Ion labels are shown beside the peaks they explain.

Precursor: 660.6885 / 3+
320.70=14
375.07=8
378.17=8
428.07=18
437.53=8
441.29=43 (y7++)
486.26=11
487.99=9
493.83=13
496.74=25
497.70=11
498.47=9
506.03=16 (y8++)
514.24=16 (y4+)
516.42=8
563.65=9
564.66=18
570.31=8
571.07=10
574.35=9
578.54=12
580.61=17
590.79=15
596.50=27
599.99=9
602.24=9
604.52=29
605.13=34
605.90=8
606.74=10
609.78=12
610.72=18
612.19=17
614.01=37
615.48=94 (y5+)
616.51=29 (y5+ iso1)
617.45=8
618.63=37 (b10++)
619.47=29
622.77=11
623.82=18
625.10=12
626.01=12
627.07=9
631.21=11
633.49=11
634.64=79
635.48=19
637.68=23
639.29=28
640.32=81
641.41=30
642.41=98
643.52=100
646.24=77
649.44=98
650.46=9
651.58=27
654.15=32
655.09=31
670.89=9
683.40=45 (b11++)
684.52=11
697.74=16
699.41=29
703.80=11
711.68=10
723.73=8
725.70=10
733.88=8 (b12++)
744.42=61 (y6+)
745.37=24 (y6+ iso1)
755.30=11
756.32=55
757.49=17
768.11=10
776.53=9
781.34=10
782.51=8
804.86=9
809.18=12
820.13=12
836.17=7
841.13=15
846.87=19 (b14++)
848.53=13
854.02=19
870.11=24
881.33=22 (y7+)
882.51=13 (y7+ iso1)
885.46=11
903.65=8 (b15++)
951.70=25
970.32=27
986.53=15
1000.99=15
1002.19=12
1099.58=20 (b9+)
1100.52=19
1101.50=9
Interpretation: [Carbamidomethyl]-TLREQGVEEHETLLLR
Probability correct: 60%
Precursor neutral mass: 1979.044 Da

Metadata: Proteins were subjected to digestion with trypsin. Fragmented by CID. The fragment scans are low resolution (about ±0.5 m/z).